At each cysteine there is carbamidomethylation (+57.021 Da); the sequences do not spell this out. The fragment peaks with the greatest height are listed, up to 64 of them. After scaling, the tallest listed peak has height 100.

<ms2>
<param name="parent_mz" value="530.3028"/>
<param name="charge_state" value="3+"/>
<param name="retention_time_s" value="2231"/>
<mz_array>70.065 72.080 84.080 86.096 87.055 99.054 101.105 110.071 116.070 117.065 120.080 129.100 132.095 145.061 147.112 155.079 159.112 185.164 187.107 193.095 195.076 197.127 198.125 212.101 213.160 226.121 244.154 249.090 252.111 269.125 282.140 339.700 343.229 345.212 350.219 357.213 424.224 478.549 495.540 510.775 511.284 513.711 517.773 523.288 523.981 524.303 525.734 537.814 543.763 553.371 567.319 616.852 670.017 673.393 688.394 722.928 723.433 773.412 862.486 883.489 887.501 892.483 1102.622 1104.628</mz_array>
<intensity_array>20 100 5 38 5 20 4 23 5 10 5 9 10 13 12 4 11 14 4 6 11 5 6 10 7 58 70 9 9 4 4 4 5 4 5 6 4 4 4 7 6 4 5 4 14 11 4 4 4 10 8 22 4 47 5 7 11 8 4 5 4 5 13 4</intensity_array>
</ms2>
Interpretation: GSVLVLHGASDPLVPK
Posterior probability: 0.99
Next best: nothing close
Mods: none; Monoisotopic mass: 1587.8984 Da; Mass error: -7.5 ppm; Share of listed intensity explained: 62%; Residues whose order the peaks leave open: G1-S2, G8-D11, P12-L13, V14-P15
Matched peaks: 72.080: imm V, 226.121: b3-H2O+, 673.393: y13++, 86.096: imm L/I, 110.071: imm H, 616.852: y12++, 70.065: imm P, 185.164: int VL-CO, 145.061: b2+, 147.112: y1+, 524.303: precursor-H2O+++, 159.112: int SV-CO, 723.433: y14++ 13C, 553.371: y5+, 117.065: a2+, 129.100: y1-H2O+, 567.319: y11++, 510.775: y10++, 722.928: y14++, 213.160: int VL, 357.213: b4+, 84.080: imm K-NH3, 883.489: y9+, 343.229: y3+, 197.127: int VP, 350.219: int VLH, 187.107: int SV

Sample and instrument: Organism: Pseudomonas taiwanensis. Proteins were cut into peptides with trypsin. Instrument used: 6550 iFunnel Q-TOF LC/MS.